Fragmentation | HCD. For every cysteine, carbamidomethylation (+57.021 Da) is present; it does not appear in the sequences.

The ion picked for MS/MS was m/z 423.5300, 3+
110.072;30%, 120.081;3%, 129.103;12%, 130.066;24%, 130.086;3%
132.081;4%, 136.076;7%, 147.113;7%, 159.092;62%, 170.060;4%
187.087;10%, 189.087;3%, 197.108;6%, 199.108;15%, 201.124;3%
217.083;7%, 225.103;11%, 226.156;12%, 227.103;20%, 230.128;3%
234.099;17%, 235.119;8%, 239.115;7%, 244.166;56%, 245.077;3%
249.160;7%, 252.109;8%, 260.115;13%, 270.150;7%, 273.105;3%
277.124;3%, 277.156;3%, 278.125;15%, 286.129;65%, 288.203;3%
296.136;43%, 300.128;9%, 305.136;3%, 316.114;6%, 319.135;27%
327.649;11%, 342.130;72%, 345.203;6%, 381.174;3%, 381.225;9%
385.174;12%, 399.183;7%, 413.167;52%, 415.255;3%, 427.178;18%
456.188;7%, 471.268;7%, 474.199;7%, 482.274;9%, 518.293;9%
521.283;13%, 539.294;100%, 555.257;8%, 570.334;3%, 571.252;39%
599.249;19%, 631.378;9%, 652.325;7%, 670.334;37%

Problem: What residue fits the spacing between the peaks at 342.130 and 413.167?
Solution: Gap 71.037: alanine (A), residue mass 71.037.

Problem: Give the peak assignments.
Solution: y1 +K 147.113 | y2 +P 244.166 | y3 +H 381.225 | y4 +T 482.274 | y5 +G 539.294 | y5^2 270.150 | y6 +M 670.334 | b2 +PE 227.103 | b3 +D 342.130 | b4 +A 413.167 | b5 +W 599.249 | y1-H2O 129.103 | y1-NH3 130.086 | y2-H2O 226.156 | y5-H2O 521.283 | y6-H2O 652.325 | a2 199.108 | a4 385.174 | a5 571.252 | int. ED-CO 217.083 | int. HP 235.119 | int. TH 239.115 | int. ED 245.077 | int. GTH-H2O 278.125 | int. GTH 296.136 | int. EDA 316.114 | int. MGTH 427.178 | immonium H 110.072 | immonium W 159.092

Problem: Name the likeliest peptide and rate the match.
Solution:
1. PEDAWMGTHPK, probability 99%

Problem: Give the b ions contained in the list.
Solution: b2, b3, b4 and b5.

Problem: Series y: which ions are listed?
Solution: y1, y2, y3, y4, y5 and y6.

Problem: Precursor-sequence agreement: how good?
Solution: With a calculated m/z of 423.5291, the error comes to +2.1 ppm.